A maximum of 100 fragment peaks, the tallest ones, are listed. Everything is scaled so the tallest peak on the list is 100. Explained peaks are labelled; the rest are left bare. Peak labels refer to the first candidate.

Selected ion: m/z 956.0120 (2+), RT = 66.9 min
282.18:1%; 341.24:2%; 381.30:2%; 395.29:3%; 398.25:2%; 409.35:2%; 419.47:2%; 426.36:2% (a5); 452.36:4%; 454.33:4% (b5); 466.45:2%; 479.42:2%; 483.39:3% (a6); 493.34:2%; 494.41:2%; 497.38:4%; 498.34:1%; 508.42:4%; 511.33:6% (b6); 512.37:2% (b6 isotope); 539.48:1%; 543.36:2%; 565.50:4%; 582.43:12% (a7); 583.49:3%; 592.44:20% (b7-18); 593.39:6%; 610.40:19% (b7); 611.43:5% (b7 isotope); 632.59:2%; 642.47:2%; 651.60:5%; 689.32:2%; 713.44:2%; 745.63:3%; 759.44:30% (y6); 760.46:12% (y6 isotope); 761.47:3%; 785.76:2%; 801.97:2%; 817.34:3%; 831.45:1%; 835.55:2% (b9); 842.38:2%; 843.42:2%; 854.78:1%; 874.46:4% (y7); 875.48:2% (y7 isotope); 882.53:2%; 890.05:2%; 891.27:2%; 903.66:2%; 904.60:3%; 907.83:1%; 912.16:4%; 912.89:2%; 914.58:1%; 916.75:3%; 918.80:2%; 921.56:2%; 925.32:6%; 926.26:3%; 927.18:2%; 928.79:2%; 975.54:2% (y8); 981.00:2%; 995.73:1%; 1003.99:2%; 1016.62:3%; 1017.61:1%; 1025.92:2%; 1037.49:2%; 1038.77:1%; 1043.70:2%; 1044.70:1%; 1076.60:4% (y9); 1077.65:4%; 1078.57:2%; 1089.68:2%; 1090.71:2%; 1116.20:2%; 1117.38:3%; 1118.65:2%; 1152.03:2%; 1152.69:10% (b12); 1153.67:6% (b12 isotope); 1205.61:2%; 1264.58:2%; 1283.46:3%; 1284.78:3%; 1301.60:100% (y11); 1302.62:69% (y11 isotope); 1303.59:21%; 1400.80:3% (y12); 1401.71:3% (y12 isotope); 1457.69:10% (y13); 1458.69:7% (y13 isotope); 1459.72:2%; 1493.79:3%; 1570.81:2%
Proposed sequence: GVALLGVPQTTDPGWIMR
Estimated confidence: 0.99
Molecular formula: C86H139N23O24S
Precursor error: +0.5 ppm
Intensity explained: 63%
Bond coverage: 7 of 17
Measured neutral mass: 1910.009 Da

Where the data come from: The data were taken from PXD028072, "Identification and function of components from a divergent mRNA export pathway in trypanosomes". Species sampled: Trypanosoma cruzi Dm28c. Sample details: strain: Dm28c; treatment: pull-down bait TcSub2. Proteolytic enzyme: trypsin. Acquired on LTQ Orbitrap XL ETD. Fragment m/z values are accurate only to about 0.5.